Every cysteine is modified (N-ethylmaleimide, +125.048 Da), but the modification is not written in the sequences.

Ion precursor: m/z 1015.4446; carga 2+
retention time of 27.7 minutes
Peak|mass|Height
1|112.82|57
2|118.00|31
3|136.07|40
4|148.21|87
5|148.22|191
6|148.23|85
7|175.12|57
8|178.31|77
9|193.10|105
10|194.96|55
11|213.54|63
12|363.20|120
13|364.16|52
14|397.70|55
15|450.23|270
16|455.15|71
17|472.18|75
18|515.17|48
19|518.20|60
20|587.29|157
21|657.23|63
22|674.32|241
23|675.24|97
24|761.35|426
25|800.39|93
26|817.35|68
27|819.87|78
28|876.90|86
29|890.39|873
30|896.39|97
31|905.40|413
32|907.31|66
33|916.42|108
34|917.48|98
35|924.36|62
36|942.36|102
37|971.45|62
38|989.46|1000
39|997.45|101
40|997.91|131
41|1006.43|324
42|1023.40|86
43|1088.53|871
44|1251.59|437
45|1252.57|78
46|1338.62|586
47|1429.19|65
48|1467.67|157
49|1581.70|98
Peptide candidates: {"GYGGGGNESYVVESSHSSTR": "99%"}
Formula: C83H124N26O34
Calculated mass: 2028.8773 Da
Error: -1.3 ppm
Intensity explained: 78%
Cleavages seen: 16 of 19
Neutral mass: 2028.875 Da
Peak labels: 136.07 [Imm-Y], 175.12 [y1+], 193.10 [a2+], 363.20 [y3+], 450.23 [y4+], 587.29 [y5+], 674.32 [y6+], 675.24 [b8-NH3+], 761.35 [y7+], 819.87 [y15++], 876.90 [y17++], 890.39 [y8+], 896.39 [y18-H2O++], 905.40 [y18++], 942.36 [b10+], 971.45 [y9-H2O+], 989.46 [y9+], 1006.43 [p-H2O++], 1023.40 [b11-H2O+], 1088.53 [y10+], 1251.59 [y11+], 1338.62 [y12+], 1467.67 [y13+], 1581.70 [y14+]

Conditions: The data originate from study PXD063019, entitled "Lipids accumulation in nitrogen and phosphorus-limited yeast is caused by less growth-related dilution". The study covers Yarrowia lipolytica and Rhodotorula toruloides. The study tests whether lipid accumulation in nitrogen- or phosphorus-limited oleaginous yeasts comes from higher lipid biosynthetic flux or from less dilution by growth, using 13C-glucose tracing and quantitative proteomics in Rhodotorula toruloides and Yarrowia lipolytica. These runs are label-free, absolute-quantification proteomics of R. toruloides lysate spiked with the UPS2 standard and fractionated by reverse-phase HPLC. Sample conditions: strain: IFO0880; material: cells; method: label-free data-dependent acquisition, Orbitrap Fusion Lumos. Cleaved with trypsin. MS/MS fragmentation: HCD.